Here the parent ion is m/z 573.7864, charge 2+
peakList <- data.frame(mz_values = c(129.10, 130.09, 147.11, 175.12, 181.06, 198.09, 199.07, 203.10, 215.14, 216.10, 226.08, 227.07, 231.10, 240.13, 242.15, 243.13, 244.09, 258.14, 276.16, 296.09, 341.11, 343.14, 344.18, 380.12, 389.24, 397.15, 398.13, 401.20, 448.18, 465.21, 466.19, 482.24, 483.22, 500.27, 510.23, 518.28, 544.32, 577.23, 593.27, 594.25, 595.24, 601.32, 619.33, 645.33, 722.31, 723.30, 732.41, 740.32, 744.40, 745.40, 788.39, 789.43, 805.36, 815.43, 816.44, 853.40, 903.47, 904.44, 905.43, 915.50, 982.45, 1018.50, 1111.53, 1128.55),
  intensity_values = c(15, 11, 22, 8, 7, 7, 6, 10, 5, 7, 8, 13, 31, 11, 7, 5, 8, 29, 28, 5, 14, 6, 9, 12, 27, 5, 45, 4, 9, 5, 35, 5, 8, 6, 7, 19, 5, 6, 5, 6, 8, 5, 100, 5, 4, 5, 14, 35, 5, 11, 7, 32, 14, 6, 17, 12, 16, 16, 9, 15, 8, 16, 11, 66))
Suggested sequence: QDNGITEIEK, 99%
Monoisotopic mass: 1145.5564 Da
Intensity explained: 62%
Bond coverage: 9 of 9
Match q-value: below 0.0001
Protein: Glutamine synthetase (g.12758, A0A1B6FKB6)
Ions assigned:
129.10: y1-H2O
130.09: y1-NH3
147.11: y1
203.10: int. TE-CO
215.14: int. IT
216.10: a2
226.08: b2-H2O
227.07: b2-NH3
231.10: int. TE
243.13: int. EI
244.09: b2
258.14: y2-H2O
276.16: y2
341.11: b3-NH3
344.18: int. ITE
389.24: y3
397.15: b4-H2O
398.13: b4-NH3
401.20: int. GITE
500.27: y4-H2O
510.23: b5-H2O
518.28: y4
601.32: y5-H2O
619.33: y5
732.41: y6
740.32: b7-H2O
789.43: y7
853.40: b8-H2O
903.47: y8
982.45: b9-H2O
1018.50: y9

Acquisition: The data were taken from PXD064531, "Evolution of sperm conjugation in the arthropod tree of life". Sample conditions: organism: Cuerna striata; material: spermatostyles (pooled from several males); extract: SDS-PAGE gel slice, in-gel tryptic digest; fraction: gel slice 4. Proteins were subjected to digestion with trypsin. MS/MS acquired on Orbitrap Fusion Lumos.